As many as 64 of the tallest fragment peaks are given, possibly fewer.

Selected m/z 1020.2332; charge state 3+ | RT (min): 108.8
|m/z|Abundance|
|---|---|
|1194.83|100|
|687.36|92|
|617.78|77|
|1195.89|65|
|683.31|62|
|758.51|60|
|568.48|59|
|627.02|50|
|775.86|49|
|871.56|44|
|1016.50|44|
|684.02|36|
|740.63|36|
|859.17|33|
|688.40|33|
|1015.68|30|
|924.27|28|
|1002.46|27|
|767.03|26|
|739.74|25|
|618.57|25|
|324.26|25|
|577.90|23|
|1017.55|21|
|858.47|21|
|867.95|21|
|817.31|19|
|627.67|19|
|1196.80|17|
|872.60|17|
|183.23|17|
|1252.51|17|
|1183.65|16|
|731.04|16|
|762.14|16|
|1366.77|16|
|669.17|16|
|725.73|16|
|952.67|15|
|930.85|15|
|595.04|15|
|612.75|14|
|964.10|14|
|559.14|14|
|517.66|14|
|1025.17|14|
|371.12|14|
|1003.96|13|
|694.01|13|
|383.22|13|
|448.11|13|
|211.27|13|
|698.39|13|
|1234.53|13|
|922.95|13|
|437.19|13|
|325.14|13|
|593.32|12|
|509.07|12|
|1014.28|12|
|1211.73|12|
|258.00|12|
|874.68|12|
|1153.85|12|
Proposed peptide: MATGHAPDLASTVLLATTLPILIAPAMNVR
ID confidence: 90%
Formula: C136H232N36O39S2 | Share of listed intensity explained: 39% | Bonds covered: 8 of 29 | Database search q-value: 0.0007 | From protein: Uncharacterized protein (coaBC, A0A2N9ALD6) | Residues: 104-133 | Neutral mass: 3057.678 Da | Order taken from the database: M1-L9, A10-V13, L15-A16, T17-L19, P20-L22, P25-R30
Labelled peaks: 1194.83 is y11; 687.36 is y6; 1195.89 is y11 13C; 683.31 is b14^2+; 758.51 is y7; 627.02 is b13^2+; 775.86 is b16^2+; 871.56 is y8; 688.40 is y6 13C; 924.27 is b19-H2O^2+; 872.60 is y8 13C; 1252.51 is b13; 731.04 is b15-H2O^2+; 448.11 is b9^2+

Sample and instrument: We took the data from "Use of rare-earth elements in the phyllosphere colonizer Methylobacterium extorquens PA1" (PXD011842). Sample from Methylorubrum extorquens PA1. Experimental condition: strain: PA1; material: bacterial cells. The digestion used trypsin. Fragmentation: HCD; instrument: Orbitrap Fusion. Low-resolution MS/MS; allow 0.5 m/z on fragment masses.